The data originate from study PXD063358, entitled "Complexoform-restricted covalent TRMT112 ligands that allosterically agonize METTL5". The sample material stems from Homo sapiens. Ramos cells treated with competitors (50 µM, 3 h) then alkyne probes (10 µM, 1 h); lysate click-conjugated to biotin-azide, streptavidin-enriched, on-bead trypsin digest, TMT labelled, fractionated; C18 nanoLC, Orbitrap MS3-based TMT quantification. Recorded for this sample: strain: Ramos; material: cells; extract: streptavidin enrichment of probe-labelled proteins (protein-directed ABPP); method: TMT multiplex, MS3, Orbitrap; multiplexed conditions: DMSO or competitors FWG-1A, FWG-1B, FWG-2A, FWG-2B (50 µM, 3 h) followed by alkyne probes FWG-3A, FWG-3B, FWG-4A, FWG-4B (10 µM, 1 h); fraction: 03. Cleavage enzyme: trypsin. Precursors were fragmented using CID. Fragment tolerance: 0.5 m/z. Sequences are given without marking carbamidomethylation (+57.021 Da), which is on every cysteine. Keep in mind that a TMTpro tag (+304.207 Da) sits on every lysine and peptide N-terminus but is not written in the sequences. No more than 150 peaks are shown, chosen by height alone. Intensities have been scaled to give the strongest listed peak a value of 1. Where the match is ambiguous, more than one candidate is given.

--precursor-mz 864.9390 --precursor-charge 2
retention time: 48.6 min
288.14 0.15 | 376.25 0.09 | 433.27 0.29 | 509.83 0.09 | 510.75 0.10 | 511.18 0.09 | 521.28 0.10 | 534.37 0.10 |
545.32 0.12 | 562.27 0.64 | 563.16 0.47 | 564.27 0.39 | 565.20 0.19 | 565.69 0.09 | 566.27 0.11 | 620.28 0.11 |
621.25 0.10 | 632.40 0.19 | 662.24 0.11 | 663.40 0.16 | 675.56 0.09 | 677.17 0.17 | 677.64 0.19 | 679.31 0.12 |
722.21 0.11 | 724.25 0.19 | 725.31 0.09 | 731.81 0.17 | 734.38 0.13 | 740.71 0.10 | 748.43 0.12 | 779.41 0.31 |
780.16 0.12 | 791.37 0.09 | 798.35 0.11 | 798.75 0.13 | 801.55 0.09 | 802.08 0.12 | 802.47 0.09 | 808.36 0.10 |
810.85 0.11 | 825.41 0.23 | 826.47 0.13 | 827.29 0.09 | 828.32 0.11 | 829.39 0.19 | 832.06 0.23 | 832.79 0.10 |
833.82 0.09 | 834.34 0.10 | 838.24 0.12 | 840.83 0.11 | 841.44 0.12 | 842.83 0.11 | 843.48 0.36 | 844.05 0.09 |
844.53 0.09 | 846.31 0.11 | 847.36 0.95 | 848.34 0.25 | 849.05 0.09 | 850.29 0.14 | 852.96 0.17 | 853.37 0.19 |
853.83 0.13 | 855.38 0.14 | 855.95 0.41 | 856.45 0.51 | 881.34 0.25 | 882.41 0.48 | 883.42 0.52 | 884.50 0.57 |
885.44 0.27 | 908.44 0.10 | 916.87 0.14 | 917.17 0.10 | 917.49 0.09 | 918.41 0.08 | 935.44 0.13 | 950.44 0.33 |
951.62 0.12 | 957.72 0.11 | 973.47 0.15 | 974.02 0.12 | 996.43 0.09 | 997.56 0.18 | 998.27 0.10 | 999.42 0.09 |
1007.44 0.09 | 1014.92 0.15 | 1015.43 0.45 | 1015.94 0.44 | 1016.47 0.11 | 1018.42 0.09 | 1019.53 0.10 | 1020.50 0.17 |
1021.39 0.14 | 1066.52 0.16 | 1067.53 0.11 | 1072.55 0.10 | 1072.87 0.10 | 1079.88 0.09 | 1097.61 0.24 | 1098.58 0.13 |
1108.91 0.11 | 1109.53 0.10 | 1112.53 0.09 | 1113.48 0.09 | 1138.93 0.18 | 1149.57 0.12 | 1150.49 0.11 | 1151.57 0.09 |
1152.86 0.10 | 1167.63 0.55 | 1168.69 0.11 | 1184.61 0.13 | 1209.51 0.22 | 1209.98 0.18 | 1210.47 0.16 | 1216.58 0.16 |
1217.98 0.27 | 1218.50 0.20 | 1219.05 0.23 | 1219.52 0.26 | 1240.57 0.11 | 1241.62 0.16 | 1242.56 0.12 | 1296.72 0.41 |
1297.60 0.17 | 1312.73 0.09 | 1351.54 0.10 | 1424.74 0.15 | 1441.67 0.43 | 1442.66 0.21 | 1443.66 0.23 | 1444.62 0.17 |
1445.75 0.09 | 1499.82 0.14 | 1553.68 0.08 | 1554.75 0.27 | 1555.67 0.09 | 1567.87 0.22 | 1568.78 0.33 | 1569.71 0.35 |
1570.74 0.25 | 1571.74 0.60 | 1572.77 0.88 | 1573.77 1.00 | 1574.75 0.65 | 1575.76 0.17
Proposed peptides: {"QETGTEFSQELR": 0.99}
Modifications: only the fixed ones
Calculated mass: 1727.8651 Da
Precursor mass error: -0.9 ppm
Matched intensity: 20%
Cleavages seen: 9 of 11
Measured neutral mass: 1727.863 Da
Residues the ladder does not order: G4-T5, Q9-E10
Interpreted peaks:
288.14  y2
433.27  b1
545.32  y4 or b2-17
562.27  b2
632.40  y5
663.40  b3
779.41  y6
855.95  prec-18(2+)
908.44  y7
950.44  b6
951.62  b6 13C
1066.52  y9
1067.53  y9 13C
1097.61  b7
1098.58  b7 13C
1149.57  y10-18
1167.63  y10
1168.69  y10 13C
1184.61  b8
1296.72  y11
1297.60  y11 13C
1441.67  b10
1442.66  b10 13C
1554.75  b11
1555.67  b11 13C